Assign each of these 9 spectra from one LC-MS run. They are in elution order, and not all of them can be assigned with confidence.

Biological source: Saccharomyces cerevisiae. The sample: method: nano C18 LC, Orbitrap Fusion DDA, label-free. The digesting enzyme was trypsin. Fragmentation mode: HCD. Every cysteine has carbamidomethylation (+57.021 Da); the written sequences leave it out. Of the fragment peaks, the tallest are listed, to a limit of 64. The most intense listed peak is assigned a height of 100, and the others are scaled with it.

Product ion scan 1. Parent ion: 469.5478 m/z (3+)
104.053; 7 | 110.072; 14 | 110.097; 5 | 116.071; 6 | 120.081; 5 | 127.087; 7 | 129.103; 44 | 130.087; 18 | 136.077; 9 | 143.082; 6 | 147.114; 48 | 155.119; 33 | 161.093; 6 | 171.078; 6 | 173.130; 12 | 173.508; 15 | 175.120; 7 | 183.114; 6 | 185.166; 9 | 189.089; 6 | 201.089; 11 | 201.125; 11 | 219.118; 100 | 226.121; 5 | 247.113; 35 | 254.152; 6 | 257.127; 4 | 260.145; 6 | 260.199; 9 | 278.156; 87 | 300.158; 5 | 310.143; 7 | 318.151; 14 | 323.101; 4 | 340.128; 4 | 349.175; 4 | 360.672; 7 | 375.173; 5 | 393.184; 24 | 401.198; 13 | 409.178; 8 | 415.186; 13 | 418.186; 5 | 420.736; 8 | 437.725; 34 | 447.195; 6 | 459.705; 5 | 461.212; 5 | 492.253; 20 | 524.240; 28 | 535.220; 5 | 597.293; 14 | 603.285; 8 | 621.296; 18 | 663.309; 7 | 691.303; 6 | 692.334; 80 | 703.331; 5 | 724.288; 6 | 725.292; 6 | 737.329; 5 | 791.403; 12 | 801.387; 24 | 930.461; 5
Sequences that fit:
1) QNDITDGKDYHT - 75%
Fragment assignments: 110.072 imm H; 136.077 imm Y; 257.127 y2; 340.128 b3-H2O; 360.672 y6++; 409.178 y7-H2O++; 418.186 y7++; 459.705 y8-H2O++; 535.220 y4; 663.309 y5

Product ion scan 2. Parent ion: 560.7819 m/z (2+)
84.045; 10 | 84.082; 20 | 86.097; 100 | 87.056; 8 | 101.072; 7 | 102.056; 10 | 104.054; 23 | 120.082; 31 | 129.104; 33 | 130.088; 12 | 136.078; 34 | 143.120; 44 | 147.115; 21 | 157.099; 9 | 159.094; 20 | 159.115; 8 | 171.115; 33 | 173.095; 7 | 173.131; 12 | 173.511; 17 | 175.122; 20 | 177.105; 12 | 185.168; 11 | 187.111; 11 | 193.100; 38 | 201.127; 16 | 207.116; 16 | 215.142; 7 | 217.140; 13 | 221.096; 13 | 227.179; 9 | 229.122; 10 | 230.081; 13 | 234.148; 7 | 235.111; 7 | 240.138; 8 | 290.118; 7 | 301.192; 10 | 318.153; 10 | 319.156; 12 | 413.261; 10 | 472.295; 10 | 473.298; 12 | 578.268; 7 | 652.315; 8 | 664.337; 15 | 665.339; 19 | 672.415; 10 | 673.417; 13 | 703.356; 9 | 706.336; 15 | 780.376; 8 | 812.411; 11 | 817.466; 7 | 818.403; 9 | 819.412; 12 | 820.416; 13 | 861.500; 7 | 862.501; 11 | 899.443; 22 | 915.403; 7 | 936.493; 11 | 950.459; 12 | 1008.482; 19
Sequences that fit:
1) AVMIQDMQGK - 75%
Fragment assignments: 84.045 imm Q-NH3; 84.082 imm K-NH3; 86.097 imm L/I; 101.072 imm Q; 104.054 imm M; 129.104 y1-H2O; 130.088 y1-NH3; 143.120 a2; 147.115 y1; 171.115 b2; 187.111 y2-NH3; 578.268 y5; 706.336 y6; 819.412 y7; 950.459 y8

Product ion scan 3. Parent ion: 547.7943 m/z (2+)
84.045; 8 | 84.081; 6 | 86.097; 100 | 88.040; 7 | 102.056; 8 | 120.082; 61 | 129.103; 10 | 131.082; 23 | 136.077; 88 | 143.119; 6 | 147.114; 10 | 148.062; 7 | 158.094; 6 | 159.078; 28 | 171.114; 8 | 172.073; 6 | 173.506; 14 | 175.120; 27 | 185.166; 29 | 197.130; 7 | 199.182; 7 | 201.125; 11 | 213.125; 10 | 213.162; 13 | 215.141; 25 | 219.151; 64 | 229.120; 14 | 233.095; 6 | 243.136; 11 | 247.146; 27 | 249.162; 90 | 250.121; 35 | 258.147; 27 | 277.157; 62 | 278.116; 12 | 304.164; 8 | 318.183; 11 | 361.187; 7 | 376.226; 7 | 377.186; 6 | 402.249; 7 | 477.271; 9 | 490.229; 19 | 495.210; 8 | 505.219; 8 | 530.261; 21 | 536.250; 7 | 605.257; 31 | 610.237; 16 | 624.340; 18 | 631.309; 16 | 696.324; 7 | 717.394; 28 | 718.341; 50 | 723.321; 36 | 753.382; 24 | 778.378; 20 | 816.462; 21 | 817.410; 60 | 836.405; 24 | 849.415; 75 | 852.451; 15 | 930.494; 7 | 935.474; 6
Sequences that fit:
1) ELVEFSSGVK - 85%
Molecular formula: C49H79N11O17; Explained intensity: 22%; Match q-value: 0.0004
Fragment assignments: 84.045 imm E-H2O; 84.081 imm K-NH3; 86.097 imm L/I; 102.056 a1; 120.082 imm F; 129.103 y1-H2O; 147.114 y1; 215.141 a2; 243.136 b2; 304.164 y6-NH3++; 477.271 y5; 624.340 y6; 753.382 y7; 852.451 y8

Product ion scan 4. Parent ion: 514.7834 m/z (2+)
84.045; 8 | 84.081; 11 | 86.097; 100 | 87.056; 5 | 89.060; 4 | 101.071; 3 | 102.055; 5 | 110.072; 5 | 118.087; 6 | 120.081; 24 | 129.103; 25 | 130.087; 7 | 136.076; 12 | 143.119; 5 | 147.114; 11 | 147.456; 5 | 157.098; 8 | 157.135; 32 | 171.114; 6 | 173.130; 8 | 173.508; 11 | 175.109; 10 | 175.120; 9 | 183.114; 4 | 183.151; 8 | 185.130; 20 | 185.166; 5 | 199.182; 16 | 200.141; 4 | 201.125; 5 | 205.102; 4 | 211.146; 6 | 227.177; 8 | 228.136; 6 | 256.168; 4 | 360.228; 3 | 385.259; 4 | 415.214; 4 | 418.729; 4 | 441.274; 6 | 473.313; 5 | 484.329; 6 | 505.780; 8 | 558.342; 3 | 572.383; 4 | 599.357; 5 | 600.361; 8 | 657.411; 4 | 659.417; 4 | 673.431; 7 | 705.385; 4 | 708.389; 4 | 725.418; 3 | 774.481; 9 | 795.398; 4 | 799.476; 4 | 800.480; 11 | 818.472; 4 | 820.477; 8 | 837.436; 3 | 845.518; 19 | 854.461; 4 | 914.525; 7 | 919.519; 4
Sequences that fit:
1) QFRPPVEGV - 35%
Fragment assignments: 84.045 imm E-H2O; 101.071 a1; 102.055 imm E; 118.087 y1; 120.081 imm F; 157.098 y2-H2O; 175.109 y2; 415.214 b3-NH3; 418.729 b7-H2O++; 505.780 p-H2O++; 708.389 b6-NH3; 725.418 b6; 837.436 b7-NH3; 854.461 b7

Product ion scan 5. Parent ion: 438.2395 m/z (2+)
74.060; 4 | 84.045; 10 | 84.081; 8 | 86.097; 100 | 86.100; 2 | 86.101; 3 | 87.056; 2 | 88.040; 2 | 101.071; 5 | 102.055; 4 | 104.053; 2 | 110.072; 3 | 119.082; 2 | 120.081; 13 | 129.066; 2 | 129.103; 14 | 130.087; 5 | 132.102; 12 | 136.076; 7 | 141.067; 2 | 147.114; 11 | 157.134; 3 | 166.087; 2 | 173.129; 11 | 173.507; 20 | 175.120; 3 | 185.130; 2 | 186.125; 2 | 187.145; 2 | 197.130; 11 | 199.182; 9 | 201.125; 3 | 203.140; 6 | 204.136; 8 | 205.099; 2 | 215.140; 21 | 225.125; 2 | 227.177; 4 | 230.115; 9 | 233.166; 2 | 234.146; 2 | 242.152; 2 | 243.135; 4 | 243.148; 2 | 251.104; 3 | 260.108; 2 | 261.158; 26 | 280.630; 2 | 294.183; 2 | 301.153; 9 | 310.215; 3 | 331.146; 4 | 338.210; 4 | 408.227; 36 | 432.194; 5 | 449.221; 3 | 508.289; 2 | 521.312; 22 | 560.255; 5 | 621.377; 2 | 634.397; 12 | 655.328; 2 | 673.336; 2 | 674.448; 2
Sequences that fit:
1) TQAMQLAL - 80%
Fragment assignments: 74.060 a1; 84.045 imm Q-NH3; 86.097 imm L/I; 101.071 imm Q; 104.053 imm M; 132.102 y1; 185.130 y2-H2O; 203.140 y2; 230.115 b2; 301.153 b3; 331.146 QAM internal; 432.194 b4; 560.255 b5; 655.328 b6-H2O; 673.336 b6

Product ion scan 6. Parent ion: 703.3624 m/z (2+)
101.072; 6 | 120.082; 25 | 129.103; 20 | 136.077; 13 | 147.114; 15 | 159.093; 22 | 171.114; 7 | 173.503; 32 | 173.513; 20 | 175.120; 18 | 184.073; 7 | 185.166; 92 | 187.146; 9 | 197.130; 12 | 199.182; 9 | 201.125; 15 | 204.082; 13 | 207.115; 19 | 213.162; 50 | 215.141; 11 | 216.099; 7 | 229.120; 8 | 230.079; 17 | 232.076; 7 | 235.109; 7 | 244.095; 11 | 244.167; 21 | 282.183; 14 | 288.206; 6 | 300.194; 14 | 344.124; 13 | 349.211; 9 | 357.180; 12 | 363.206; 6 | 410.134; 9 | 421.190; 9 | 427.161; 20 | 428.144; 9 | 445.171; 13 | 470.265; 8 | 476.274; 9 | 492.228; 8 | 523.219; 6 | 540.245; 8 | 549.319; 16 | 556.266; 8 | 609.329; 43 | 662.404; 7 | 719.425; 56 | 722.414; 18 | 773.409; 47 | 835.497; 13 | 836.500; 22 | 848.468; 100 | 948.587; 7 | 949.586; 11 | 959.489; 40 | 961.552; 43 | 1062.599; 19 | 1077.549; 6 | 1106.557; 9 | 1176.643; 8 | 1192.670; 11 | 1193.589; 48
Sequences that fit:
1) NN[Deamidated]NTIEGLNFIR - 60%
2) N[Deamidated]NNTIEGLNFIR - 40%
These differ only in where the modification sits.
Fragment assignments (top candidate): 120.082 imm F; 175.120 y1; 230.079 b2; 288.206 y2; 344.124 b3; 427.161 b4-H2O; 428.144 b4-NH3; 445.171 b4; 540.245 b5-H2O; 549.319 y4; 662.404 y5; 719.425 y6; 848.468 y7; 961.552 y8; 1062.599 y9; 1176.643 y10

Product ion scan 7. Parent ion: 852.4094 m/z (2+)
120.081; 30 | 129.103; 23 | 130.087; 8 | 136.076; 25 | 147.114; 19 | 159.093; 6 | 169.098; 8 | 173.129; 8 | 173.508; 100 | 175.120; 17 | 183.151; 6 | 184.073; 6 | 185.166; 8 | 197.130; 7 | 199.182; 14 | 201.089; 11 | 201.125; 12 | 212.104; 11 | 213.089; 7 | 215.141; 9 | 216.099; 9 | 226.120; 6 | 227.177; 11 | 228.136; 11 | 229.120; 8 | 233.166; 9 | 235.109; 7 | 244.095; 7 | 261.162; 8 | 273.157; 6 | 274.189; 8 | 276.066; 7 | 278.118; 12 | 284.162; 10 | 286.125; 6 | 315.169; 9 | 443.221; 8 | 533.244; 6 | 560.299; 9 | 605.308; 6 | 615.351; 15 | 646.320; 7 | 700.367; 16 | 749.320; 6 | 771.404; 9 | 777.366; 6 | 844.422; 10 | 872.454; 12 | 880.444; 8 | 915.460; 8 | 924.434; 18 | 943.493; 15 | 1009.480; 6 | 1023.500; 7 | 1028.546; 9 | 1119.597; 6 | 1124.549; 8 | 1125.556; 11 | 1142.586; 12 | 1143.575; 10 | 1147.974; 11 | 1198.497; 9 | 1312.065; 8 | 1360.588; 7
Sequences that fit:
1) FGLTCTVFMGAEDVR isolated at M+1 - 90%
Molecular formula: C74H115N19O23S2; Explained intensity: 15%; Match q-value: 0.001
Fragment assignments: 120.081 imm F; 175.120 y1; 274.189 y2; 646.320 y6; 777.366 y7; 924.434 y8; 1023.500 y9; 1124.549 y10; 1125.556 y10 isotope

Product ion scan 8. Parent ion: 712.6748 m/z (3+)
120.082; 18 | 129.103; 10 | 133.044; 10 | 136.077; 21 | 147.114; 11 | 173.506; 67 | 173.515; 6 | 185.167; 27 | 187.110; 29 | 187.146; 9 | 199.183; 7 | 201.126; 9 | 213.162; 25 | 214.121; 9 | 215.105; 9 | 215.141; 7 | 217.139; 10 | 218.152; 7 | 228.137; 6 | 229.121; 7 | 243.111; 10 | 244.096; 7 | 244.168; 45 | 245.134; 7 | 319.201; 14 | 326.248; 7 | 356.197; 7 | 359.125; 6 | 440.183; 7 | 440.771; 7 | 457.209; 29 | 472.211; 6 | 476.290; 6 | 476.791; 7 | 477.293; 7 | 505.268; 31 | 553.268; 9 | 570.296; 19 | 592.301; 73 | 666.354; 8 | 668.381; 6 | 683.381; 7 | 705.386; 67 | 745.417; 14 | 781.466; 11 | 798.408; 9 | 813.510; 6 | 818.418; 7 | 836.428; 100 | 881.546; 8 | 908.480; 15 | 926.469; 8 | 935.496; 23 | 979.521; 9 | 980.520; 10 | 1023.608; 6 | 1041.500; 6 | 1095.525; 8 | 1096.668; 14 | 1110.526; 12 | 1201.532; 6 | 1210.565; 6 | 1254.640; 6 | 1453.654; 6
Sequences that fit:
1) DVGNAILDGADCVMLSGETAK - 99%
Molecular formula: C87H146N24O34S2; Explained intensity: 59%; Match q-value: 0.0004
Fragment assignments: 129.103 y1-H2O; 133.044 imm C(cam); 147.114 y1; 187.110 a2; 201.126 y2-NH3; 215.105 b2; 217.139 ML-CO internal; 218.152 y2; 229.121 LD internal; 243.111 GNA internal; 244.096 DGA internal; 245.134 ML internal; 319.201 y3; 356.197 GNAI internal; 359.125 DGAD internal; 440.183 b5-NH3; 457.209 b5; 505.268 y5; 553.268 b6-NH3; 570.296 b6; 592.301 y6; 666.354 b7-NH3; 683.381 b7; 705.386 y7; 798.408 b8; 818.418 y8-H2O; 836.428 y8; 926.469 b10; 935.496 y9; 1041.500 b11; 1095.525 y10; 1201.532 b12; 1210.565 y11; 1453.654 y14

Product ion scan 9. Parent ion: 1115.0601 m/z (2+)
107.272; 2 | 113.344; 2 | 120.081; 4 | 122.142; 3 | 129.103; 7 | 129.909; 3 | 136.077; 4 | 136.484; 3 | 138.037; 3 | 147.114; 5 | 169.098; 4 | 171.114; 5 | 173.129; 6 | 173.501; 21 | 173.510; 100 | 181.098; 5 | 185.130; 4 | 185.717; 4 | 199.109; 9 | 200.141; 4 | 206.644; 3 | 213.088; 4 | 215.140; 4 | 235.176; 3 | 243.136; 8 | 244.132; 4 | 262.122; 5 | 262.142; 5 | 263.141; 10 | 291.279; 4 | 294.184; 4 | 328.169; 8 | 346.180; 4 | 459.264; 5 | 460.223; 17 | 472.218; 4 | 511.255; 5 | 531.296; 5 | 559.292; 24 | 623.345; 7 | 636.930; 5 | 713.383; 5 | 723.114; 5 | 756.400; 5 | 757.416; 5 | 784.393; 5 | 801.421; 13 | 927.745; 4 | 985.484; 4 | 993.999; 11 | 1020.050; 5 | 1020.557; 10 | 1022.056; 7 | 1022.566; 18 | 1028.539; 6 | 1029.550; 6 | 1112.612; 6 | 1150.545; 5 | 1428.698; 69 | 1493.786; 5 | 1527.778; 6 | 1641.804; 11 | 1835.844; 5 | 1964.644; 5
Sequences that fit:
1) LEPTFNVPSSELYETFLDK - 99%
Molecular formula: C103H153N21O34; Explained intensity: 41%; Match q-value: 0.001
Fragment assignments: 120.081 imm F; 129.103 y1-H2O; 136.077 imm Y; 147.114 y1; 215.140 a2; 243.136 b2; 244.132 y2-H2O; 262.142 y2; 328.169 PTF-H2O internal; 346.180 PTF internal; 460.223 PTFN internal; 559.292 PTFNV internal; 623.345 y5; 784.393 b7-NH3; 801.421 b7; 985.484 y17-NH3++; 993.999 y17++; 1028.539 y8; 1029.550 y8 isotope; 1428.698 y12; 1527.778 y13; 1641.804 y14